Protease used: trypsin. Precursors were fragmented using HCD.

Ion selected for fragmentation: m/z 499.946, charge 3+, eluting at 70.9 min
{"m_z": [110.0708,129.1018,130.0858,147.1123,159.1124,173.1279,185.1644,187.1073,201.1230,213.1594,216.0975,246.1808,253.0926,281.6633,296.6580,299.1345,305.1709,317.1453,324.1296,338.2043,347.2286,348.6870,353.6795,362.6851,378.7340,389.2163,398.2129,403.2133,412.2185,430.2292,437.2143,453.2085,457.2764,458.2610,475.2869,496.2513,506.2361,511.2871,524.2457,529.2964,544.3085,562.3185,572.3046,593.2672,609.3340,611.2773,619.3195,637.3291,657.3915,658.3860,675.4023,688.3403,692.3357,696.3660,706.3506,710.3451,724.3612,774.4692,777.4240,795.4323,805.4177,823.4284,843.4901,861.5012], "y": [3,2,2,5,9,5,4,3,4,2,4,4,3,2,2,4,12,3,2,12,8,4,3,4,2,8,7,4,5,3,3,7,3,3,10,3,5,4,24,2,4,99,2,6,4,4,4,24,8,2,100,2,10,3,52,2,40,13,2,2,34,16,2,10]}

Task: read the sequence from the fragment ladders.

The 3+ precursor at m/z 499.946 corresponds to a neutral mass of 1496.816 Da.

y series, read from the C-terminus, starting from water plus a proton (19.018):
y1 147.1123: +128.0945 = K
y2 246.1808: +99.0685 = V
y3 347.2286: +101.0478 = T
y4 475.2869: +128.0583 = Q
y5 562.3185: +87.0316 = S
y6 675.4023: +113.0838 = L/I
y7 774.4692: +99.0669 = V
y8 861.5012: +87.0320 = S
Subtracting the last y ion from MH+: 636.32 = an unread stretch

From the N-terminus, the b series, with one proton (1.007) as its origin:
b2 201.1230: +200.1157 = a gap that could be L/I + S, or T + V
b4 453.2085: +252.0855 = a gap that could be D + H
b5 524.2457: +71.0372 = A
b6 637.3291: +113.0834 = L/I
b7 724.3612: +87.0321 = S
b8 823.4284: +99.0672 = V

These singly charged ions give only part of the sequence: {200.1157}{252.0855}ALSVLSQTVK. L stands for leucine or isoleucine, which have the same mass.

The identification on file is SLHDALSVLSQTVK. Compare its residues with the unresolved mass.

Gap 200.1157 -> SL (200.116)
Gap 252.0855 -> HD (252.086)
Its calculated mass is 1496.820 Da, and the precursor gives 1496.816.

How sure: 99%
Explained peaks: 110.07 = Imm-H; 129.10 = y1-H2O; 130.09 = y1-NH3; 147.11 = y1; 159.11 = internal-SV-CO; 173.13 = a2; 185.16 = internal-VL-CO; 187.11 = internal-SV; 201.12 = b2; 213.16 = internal-VL; 216.10 = internal-SQ; 246.18 = y2; 253.09 = internal-HD; 281.66 = y5++; 299.13 = internal-SQT-H2O; 317.15 = internal-SQT; 324.13 = internal-HDA; 338.20 = y6++; 347.23 = y3; 353.68 = b7-H2O++; 362.69 = b7++; 378.73 = y7-H2O++; 403.21 = b8-H2O++; 412.22 = b8++; 430.23 = internal-LSQT; 437.21 = internal-LHDA; 453.21 = b4; 457.28 = y4-H2O; 458.26 = y4-NH3; 475.29 = y4; 496.25 = a5; 506.24 = b5-H2O; 524.25 = b5; 544.31 = y5-H2O; 562.32 = y5; 609.33 = a6; 619.32 = b6-H2O; 637.33 = b6; 657.39 = y6-H2O; 675.40 = y6; 696.37 = a7; 706.35 = b7-H2O; 724.36 = b7; 774.47 = y7; 795.43 = a8; 805.42 = b8-H2O; 823.43 = b8; 843.49 = y8-H2O; 861.50 = y8